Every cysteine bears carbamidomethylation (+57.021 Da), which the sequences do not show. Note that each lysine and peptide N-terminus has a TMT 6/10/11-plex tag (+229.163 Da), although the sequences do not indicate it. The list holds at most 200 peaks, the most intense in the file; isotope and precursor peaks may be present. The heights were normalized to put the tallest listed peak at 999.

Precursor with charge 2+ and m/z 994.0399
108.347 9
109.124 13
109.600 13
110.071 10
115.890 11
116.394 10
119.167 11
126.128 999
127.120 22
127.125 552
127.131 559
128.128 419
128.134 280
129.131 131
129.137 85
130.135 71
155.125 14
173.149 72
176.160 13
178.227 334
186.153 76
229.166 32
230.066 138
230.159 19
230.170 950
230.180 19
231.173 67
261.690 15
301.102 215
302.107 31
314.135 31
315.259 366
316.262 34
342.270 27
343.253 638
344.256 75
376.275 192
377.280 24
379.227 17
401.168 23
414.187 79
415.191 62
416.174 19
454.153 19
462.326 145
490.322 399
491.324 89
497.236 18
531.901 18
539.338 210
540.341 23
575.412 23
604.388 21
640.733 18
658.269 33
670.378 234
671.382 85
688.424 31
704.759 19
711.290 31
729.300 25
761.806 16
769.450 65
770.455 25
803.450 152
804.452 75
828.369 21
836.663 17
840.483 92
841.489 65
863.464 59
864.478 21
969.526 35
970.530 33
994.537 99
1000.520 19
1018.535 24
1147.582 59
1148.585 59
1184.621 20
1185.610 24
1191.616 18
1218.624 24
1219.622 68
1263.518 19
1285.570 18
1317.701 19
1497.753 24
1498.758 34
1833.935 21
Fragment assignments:
376.275  y1 +K
539.338  y2 +Y
670.378  y3 +M
769.450  y4 +V
840.483  y5 +A
969.526  y6 +E
1184.621  y8 +SQ
1497.753  y11 +PTD
343.253  b1 +L
490.322  b2 +F
688.424  b4 +PT
803.450  b5 +D
1018.535  b7 +SQ
1147.582  b8 +E
1218.624  b9 +A
1000.520  b7-H2O
315.259  a1
462.326  a2
314.135  PTD internal
401.168  PTDS internal
416.174  SQEA internal
658.269  PTDSQE internal
230.170  tag ion
126.128  reporter ion
127.120  reporter ion
127.125  reporter ion
127.131  reporter ion
128.128  reporter ion
128.134  reporter ion
129.131  reporter ion
129.137  reporter ion
130.135  reporter ion
231.173  tag ion isotope
316.262  a1 isotope
344.256  b1 isotope
377.280  y1 isotope
491.324  b2 isotope
540.341  y2 isotope
671.382  y3 isotope
770.455  y4 isotope
804.452  b5 isotope
841.489  y5 isotope
970.530  y6 isotope
1148.585  b8 isotope
1498.758  y11 isotope
Putative peptide: LFPTDSQEAVMYK
Certainty: 90%
Close rivals: none in contention
Mods: only the fixed ones; Elemental formula: C85[13C]8H145N17[15N]2O26S; Intensity explained: 80%; Bonds covered: 10 of 12

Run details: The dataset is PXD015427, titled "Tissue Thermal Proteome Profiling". The sample derives from Rattus norvegicus. The digestion used trypsin. The instrument was Q Exactive, and the fragmentation method was HCD.